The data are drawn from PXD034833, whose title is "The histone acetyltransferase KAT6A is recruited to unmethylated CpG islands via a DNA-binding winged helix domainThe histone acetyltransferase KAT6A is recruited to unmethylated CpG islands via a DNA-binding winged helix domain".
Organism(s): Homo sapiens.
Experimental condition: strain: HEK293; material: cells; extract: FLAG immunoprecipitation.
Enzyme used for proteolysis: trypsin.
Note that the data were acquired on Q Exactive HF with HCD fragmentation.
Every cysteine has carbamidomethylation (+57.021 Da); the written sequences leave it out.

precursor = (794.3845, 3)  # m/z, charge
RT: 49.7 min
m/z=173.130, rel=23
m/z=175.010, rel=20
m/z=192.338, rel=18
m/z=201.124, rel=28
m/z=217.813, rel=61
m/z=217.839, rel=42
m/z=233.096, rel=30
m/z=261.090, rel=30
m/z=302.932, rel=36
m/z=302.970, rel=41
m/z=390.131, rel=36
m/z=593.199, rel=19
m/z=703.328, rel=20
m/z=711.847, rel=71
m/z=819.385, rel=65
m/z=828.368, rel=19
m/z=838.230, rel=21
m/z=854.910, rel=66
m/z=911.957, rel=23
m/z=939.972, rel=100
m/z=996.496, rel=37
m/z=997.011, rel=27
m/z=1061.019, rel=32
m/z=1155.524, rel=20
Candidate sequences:
#1 MEELGLASQPPEGRPCQPQTR [0.90]
Modified residues: only the fixed ones | Elemental formula: C98H161N31O34S2 | Mass error: +2.2 ppm | Explained intensity: 55% | Bonds covered: 6 of 20 | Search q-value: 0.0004 | Organism: Homo sapiens
Peak labels: 711.847 y12++; 819.385 y14++; 854.910 y15++; 939.972 y17++; 996.496 y18++; 1061.019 y19++; 261.090 b2+; 390.131 b3+; 703.328 y12-NH3++; 233.096 a2+